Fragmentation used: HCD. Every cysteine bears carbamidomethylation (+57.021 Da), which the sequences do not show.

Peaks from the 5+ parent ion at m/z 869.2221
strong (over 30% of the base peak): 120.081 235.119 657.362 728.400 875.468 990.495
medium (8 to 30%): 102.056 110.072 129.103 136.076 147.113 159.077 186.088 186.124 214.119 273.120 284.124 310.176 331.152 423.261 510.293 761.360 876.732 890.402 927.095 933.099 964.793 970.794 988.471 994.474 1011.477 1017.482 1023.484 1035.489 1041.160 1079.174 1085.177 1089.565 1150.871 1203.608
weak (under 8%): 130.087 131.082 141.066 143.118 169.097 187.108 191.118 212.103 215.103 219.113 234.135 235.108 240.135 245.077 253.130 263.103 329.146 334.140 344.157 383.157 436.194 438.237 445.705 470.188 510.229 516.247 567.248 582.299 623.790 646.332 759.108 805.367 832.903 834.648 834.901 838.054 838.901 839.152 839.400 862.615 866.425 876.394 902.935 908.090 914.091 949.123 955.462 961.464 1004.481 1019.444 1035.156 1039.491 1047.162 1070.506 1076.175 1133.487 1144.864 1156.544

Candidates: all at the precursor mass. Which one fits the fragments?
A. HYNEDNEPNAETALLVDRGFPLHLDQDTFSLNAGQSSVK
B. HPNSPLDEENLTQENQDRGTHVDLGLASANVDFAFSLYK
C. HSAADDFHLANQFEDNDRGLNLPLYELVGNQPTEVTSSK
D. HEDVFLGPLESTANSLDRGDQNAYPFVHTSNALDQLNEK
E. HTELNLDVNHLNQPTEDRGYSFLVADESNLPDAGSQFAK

Option B. A count of matched b and y ions gives 2 for A, 32 for B, 1 for C, 2 for D and 2 for E.

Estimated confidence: 99%
Explained peaks:
147.113 → y_1
310.176 → y_2
423.261 → y_3
510.293 → y_4
657.362 → y_5
728.400 → y_6
875.468 → y_7
438.237 → y_7++
990.495 → y_8
1089.565 → y_9
1203.608 → y_10
235.119 → b_2
436.194 → b_4
646.332 → b_6
761.360 → b_7
890.402 → b_8
445.705 → b_8++
1019.444 → b_9
510.229 → b_9++
1133.487 → b_10
567.248 → b_10++
623.790 → b_11++
838.054 → b_22+++
876.394 → b_23+++
914.091 → b_24+++
933.099 → b_25+++
970.794 → b_26+++
994.474 → b_27+++
1023.484 → b_28+++
1047.162 → b_29+++
1085.177 → b_30+++
1156.544 → b_32+++
129.103 → y_1-H2O
130.087 → y_1-NH3
331.152 → b_3-H2O
131.082 → internal GT-CO
141.066 → internal GT-H2O
159.077 → internal GT
186.088 → internal AN
186.124 → internal NV-CO
187.108 → internal VD-CO
191.118 → internal FA-CO
212.103 → internal PN
214.119 → internal NV
215.103 → internal VD
219.113 → internal FA
235.108 → internal FS
245.077 → internal DE
263.103 → internal DF
273.120 → internal SAN
329.146 → internal NVD
334.140 → internal DFA
344.157 → internal ASAN
102.056 → imm E
110.072 → imm H
120.081 → imm F
136.076 → imm Y
876.732 → b_23+++ iso1